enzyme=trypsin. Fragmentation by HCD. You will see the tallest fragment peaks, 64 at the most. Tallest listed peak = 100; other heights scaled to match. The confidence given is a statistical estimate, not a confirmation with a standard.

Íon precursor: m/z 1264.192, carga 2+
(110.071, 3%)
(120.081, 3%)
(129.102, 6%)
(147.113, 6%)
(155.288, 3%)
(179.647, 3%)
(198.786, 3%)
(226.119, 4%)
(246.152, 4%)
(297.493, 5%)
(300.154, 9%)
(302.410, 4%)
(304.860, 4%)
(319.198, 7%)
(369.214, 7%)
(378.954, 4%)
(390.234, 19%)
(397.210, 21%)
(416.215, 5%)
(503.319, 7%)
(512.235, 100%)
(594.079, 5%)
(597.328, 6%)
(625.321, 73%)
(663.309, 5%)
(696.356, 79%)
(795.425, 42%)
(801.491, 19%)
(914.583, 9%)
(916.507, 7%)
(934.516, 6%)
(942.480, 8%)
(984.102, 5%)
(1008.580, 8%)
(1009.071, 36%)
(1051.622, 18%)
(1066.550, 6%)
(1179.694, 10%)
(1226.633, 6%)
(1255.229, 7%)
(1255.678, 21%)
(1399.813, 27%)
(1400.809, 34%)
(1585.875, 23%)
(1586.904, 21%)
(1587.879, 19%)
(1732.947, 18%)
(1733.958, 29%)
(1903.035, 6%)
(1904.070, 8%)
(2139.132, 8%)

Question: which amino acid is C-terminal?
Lysine, symbol K.

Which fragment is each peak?
147.113,y1
319.198,y3
390.234,y4
503.319,y5
801.491,y8
914.583,y9
1051.622,y10
1399.813,y13
1585.875,y14
1732.947,y15
916.507,y16^2
1903.035,y17
1008.580,y18^2
397.210,b4
512.235,b5
625.321,b6
696.356,b7
795.425,b8
942.480,b9
129.102,y1-H2O
369.214,a4
597.328,a6
1255.678,precursor-NH3^2
300.154,int(ALD)
110.071,H immonium
120.081,F immonium
1400.809,y13 13C
1733.958,y15 13C

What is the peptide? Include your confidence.
* (-17.03)-QTALDIAVFWGYKHIANLLATAK: 0.99